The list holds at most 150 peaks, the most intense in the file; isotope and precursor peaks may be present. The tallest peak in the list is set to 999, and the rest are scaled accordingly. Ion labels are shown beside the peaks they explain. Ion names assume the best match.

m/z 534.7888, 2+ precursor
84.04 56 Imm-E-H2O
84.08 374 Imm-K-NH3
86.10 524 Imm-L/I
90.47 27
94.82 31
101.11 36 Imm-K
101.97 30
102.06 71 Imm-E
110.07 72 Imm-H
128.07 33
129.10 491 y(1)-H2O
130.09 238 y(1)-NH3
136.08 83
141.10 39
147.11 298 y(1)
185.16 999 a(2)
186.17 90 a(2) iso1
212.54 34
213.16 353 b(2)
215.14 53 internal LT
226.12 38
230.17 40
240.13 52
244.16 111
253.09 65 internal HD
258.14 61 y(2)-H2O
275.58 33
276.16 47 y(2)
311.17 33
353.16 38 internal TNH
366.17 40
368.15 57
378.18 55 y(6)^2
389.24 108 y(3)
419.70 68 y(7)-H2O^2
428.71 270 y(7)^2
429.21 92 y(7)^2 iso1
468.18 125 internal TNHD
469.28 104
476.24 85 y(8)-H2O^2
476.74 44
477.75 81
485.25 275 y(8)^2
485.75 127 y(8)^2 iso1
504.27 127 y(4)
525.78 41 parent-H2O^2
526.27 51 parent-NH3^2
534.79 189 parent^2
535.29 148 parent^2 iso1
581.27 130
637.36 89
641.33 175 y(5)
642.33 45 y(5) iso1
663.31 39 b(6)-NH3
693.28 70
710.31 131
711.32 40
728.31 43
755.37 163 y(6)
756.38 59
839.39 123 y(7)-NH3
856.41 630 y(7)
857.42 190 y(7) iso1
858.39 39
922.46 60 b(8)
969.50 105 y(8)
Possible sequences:
- VLTNHDLEK - 0.99
Elemental formula: C46H77N13O16 | Precursor error: +1.8 ppm | Share of listed intensity explained: 83% | Taxon: Bacillus atrophaeus

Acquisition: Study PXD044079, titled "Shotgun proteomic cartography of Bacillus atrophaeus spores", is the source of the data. This one is from Bacillus atrophaeus ATCC 9372. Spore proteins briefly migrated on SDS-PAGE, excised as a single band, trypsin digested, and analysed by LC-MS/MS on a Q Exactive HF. Conditions of this sample: strain: ATCC 9372; material: spores; extract: SDS-PAGE single band, trypsin digest. Proteins were digested with trypsin. Instrument of acquisition: Q Exactive HF.